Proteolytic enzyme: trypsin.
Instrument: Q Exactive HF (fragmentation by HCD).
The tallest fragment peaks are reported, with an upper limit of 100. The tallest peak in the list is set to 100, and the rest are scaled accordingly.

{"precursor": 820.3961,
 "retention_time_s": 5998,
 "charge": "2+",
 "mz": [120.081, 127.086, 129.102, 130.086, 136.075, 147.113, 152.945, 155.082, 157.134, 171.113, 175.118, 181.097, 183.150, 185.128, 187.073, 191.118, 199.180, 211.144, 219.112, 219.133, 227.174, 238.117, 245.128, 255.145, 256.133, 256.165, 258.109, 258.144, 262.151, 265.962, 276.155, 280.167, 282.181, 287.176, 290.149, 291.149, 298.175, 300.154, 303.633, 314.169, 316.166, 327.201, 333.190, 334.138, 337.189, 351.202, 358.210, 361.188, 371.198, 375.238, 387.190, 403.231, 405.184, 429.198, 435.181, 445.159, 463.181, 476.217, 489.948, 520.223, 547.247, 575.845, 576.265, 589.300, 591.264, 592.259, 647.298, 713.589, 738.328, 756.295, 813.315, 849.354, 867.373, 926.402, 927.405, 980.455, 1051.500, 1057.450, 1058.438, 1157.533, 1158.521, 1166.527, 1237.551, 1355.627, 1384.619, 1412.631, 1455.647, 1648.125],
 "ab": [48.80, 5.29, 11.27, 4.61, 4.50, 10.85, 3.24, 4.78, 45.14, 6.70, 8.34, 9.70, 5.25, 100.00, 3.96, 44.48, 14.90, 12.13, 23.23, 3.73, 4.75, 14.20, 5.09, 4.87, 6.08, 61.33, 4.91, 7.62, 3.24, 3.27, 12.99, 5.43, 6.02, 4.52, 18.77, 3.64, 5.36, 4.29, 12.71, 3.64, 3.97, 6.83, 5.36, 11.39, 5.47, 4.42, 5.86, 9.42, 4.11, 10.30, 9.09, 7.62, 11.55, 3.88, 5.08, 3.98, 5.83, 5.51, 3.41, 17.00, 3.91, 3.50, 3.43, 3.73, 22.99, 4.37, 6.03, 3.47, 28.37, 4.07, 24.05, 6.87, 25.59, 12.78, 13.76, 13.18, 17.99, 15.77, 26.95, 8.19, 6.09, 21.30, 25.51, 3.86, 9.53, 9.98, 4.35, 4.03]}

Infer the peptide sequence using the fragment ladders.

The precursor is at m/z 820.3961, its charge is 2+, and its neutral mass is 1638.778 Da.

Starting from water plus a proton (19.018), the y series reads from the C-terminus:
y1 147.113: +128.095 = K
y2 276.155: +129.042 = E
y4 520.223: +244.068 = possibly D + E
y5 591.264: +71.041 = A
y6 738.328: +147.064 = F
y7 867.373: +129.045 = E
y8 980.455: +113.082 = L/I
y9 1051.500: +71.045 = A
y10 1166.527: +115.027 = D
y11 1237.551: +71.024 = A
y12 1384.619: +147.068 = F
y13 1455.647: +71.028 = A
From the final y ion to the full peptide (MH+): 184.14 = possibly A + L/I

b series from the N-terminal end, starting value H+ (1.007):
b2 185.128: +184.121 = possibly A + L/I
b3 256.165: +71.037 = A
b4 403.231: +147.066 = F
b? 589.300: +186.069 = possibly W, or A + D, or E + G

What the steps support is [184.121]AFADALEFA[244.068]EK; they leave the rest open. Any L could be I.

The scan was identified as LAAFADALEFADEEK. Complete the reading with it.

184.121 = LA (calculated 184.121)
244.068 = DE (calculated 244.070)
Peptide mass: 1638.778 Da (calculated).

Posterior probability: 99%
Labelled peaks: 120.081 [F immonium], 129.102 [y1-H2O], 130.086 [y1-NH3], 147.113 [y1], 157.134 [a2], 185.128 [b2], 187.073 [internal-AD], 191.118 [internal-AF-CO], 219.112 [internal-AF], 256.165 [b3], 258.109 [internal-ADA], 258.144 [y2-H2O], 276.155 [y2], 290.149 [internal-AAF], 300.154 [internal-DAL], 314.169 [internal-ALE], 334.138 [internal-FAD], 361.188 [internal-AAFA], 375.238 [a4], 387.190 [y3-H2O], 403.231 [b4], 429.198 [internal-DALE], 445.159 [internal-ADEE], 463.181 [internal-EFAD], 520.223 [y4], 589.300 [b6], 591.264 [y5], 738.328 [y6], 849.354 [y7-H2O], 867.373 [y7], 980.455 [y8], 1051.500 [y9], 1166.527 [y10], 1237.551 [y11], 1384.619 [y12], 1455.647 [y13]